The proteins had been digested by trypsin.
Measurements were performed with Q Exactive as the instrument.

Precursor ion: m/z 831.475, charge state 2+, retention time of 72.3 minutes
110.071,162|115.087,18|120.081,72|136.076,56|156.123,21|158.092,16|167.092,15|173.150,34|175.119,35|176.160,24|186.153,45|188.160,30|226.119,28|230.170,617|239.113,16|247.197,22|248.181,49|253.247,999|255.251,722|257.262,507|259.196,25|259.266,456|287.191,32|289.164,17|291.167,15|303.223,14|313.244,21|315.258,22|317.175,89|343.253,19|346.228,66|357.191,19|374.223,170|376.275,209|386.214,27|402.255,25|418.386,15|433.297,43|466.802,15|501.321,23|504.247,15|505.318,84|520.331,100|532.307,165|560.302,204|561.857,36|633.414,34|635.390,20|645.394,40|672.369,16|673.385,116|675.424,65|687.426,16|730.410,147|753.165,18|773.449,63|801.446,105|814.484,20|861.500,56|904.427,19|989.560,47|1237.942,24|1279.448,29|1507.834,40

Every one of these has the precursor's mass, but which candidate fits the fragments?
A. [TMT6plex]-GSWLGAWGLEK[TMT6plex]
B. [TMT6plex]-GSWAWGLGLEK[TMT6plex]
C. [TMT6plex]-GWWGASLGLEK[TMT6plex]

Choice A ([TMT6plex]-GSWLGAWGLEK[TMT6plex]). The b and y ions that match come to 11 for A, 6 for B and 4 for C.

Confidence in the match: confident
Peak annotations: 230.170 whole tag | 376.275 y(1) | 560.302 b(3) | 374.223 b(2) | 532.307 a(3) | 730.410 b(5) | 673.385 b(4) | 801.446 b(6) | 505.318 y(2) | 346.228 a(2) | 675.424 y(4) | 773.449 a(6) | 861.500 y(5) | 989.560 y(7) | 645.394 a(4) | 287.191 b(1) | 259.196 a(1) | 357.191 int. WLG